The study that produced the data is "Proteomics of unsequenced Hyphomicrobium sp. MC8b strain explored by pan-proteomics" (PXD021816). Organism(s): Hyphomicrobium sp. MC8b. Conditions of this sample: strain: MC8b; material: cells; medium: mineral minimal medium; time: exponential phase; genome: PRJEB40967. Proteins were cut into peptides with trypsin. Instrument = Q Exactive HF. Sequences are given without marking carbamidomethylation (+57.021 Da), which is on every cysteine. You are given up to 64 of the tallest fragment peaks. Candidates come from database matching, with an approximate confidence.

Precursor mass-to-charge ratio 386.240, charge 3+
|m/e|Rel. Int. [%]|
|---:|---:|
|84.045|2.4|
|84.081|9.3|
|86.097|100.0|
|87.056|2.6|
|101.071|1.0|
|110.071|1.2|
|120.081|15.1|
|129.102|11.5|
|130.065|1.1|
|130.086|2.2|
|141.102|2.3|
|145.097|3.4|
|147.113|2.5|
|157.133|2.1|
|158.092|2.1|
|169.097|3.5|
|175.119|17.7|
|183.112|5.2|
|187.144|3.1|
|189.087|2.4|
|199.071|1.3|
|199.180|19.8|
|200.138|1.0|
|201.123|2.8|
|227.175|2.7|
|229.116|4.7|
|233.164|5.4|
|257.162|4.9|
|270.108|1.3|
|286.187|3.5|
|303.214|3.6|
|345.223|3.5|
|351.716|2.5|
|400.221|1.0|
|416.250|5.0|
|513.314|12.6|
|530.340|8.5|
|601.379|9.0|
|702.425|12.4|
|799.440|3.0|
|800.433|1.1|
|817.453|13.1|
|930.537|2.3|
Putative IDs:
1. ILLDTANIKR (99%)
Formula: C51H93N15O15; Calculated mass: 1155.6976 Da; Explained intensity: 76%; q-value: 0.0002; Neutral mass: 1155.698 Da
Peaks accounted for:
84.081	immonium K-NH3
86.097	immonium L/I
87.056	immonium N
158.092	y(1)-NH3+
175.119	y(1)+
199.180	a(2)+
200.138	y(3)-NH3++
201.123	int. LD-CO
227.175	b(2)+
229.116	int. LD
257.162	y(4)-NH3++
286.187	y(2)-NH3+
303.214	y(2)+
351.716	y(6)++
400.221	y(7)-H2O++
513.314	y(4)-NH3+
530.340	y(4)+
601.379	y(5)+
702.425	y(6)+
799.440	y(7)-H2O+
800.433	y(7)-NH3+
817.453	y(7)+
930.537	y(8)+